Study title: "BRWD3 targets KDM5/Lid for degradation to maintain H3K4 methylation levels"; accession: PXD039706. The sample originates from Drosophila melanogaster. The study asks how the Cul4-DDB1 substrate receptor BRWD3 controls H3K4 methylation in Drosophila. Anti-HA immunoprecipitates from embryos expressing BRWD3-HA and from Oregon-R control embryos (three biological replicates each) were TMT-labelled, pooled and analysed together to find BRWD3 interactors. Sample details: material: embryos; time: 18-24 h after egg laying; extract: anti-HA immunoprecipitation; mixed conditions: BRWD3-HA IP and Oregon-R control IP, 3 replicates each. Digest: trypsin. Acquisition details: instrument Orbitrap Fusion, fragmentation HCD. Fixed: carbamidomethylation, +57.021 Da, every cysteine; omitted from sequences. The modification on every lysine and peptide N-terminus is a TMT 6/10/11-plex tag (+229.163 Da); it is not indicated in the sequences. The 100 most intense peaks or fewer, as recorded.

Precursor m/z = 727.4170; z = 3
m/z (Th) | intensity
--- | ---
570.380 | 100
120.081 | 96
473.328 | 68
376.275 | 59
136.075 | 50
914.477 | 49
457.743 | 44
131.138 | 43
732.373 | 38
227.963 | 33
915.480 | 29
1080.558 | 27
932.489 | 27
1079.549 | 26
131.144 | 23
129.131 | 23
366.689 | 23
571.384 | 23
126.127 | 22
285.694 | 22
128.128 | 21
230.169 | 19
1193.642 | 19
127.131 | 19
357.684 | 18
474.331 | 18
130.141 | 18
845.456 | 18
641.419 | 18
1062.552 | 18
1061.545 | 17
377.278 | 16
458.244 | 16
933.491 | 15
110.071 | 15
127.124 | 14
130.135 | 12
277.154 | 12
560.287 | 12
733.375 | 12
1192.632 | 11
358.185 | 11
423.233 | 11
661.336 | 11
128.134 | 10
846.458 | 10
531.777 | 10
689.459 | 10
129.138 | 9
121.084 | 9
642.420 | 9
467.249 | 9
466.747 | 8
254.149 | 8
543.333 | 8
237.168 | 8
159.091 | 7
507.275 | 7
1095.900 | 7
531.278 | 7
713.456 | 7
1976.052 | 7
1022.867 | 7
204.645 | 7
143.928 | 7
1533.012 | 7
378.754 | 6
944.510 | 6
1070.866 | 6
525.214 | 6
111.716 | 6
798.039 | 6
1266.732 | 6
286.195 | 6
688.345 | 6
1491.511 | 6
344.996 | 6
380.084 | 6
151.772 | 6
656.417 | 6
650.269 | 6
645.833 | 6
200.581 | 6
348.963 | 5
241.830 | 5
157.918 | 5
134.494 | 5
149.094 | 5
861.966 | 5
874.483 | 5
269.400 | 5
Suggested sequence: SDQTALSFIYLAAPPK
Chance of being right: 0.99
Elemental formula: C96[13C]8H164N20[15N]2O28 | Calculated mass: 2179.2295 Da | Source protein: Solute carrier family 12 member 9 (Dmel\CG10413, Q9VJ75) | Location: 885-900
Explained peaks: 120.081 imm. F; 121.084 imm. F 13C; 126.127 tag reporter; 127.124 tag reporter; 127.131 tag reporter; 128.128 tag reporter; 128.134 tag reporter; 129.131 tag reporter; 129.138 tag reporter; 130.135 tag reporter; 130.141 tag reporter; 131.138 tag reporter; 131.144 tag reporter; 136.075 imm. Y; 230.169 cleaved tag; 237.168 y2++; 277.154 internal IY; 285.694 y3++; 286.195 y3++ 13C; 376.275 y1+; 377.278 y1+ 13C; 473.328 y2+; 474.331 y2+ 13C; 560.287 b3+; 570.380 y3+; 571.384 y3+ 13C; 641.419 y4+; 642.420 y4+ 13C; 661.336 b4+; 732.373 b5+; 733.375 b5+ 13C; 845.456 b6+; 846.458 b6+ 13C; 914.477 b7-H2O+; 915.480 b7-H2O+ 13C; 932.489 b7+; 933.491 b7+ 13C; 1061.545 b8-H2O+; 1062.552 b8-H2O+ 13C; 1079.549 b8+; 1080.558 b8+ 13C; 1192.632 b9+